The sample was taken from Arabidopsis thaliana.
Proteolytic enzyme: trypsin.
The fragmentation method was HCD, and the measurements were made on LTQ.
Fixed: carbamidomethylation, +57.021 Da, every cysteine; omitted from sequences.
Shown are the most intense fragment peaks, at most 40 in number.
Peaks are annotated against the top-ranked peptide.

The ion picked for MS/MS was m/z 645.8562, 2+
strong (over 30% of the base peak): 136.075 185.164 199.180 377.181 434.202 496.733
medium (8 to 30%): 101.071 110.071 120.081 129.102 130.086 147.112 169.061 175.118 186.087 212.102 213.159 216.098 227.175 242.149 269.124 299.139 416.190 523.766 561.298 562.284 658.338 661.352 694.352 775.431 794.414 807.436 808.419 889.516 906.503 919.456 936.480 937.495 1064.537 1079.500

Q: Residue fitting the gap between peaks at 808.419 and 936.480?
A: For a gap of 128.061, the match is glutamine (Q), with residue mass 128.059.

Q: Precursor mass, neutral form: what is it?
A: Subtract 1.00728 from the m/z and multiply the result by 2: 1289.698 Da.

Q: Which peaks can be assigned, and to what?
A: y1 +K 147.112, y5 562.284, y6 +V 661.352, y7 +F 808.419, y8 +Q 936.480, y9 +Q 1064.537, b2 +LL 227.175, y1-H2O 129.102, y1-NH3 130.086, y8-NH3 919.456, y9-H2O++ 523.766, a2 199.180, imm Q 101.071, imm F 120.081

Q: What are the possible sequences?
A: LLQQFVNTAEK
Match confidence: 0.99